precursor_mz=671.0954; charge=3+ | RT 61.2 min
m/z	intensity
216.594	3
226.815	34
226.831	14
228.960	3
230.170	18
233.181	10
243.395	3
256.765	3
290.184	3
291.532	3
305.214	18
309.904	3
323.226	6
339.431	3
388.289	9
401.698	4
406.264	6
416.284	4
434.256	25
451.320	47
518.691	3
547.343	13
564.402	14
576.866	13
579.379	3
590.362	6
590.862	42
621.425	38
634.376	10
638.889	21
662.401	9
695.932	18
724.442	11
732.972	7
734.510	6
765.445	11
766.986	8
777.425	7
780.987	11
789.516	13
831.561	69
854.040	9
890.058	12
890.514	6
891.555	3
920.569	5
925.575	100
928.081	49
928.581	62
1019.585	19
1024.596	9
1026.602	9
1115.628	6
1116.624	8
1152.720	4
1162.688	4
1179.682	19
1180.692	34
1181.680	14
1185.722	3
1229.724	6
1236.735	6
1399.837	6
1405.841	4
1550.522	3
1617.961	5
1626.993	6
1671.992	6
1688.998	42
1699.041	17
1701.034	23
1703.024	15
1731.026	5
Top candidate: (+304.21)-ELSGGK(+304.21)PIGIK(+304.21) - very strong, 99%
Formula: C73[13C]21H162N16[15N]6O24
Calculated monoisotopic mass: 2010.2659 Da
Precursor mass error: -0.8 ppm
Explained intensity: 33%
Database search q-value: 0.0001
Measured neutral mass: 2010.264 Da
Stretches of unproven order: G4-K6
Peak assignments: [(305.214, "whole tag"), (406.264, "a1"), (416.284, "y5++"), (434.256, "b1"), (451.320, "y1"), (547.343, "b2"), (564.402, "y2"), (590.862, "b6++"), (621.425, "y3"), (634.376, "b3"), (695.932, "b8++"), (724.442, "b9++"), (732.972, "y9++"), (734.510, "y4"), (780.987, "b10++"), (789.516, "y10++"), (831.561, "y5")]

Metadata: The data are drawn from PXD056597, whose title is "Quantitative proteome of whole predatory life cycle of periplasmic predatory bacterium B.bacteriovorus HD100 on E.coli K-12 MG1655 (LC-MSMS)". Origin (species): Bdellovibrio bacteriovorus HD100. Sample details: strain: HD100 and K-12 MG1655; material: cell pellet; genotype: wild type; medium: Ca/HEPES buffer. Cleaved with trypsin. What were the spectra measured on? Orbitrap Fusion Lumos.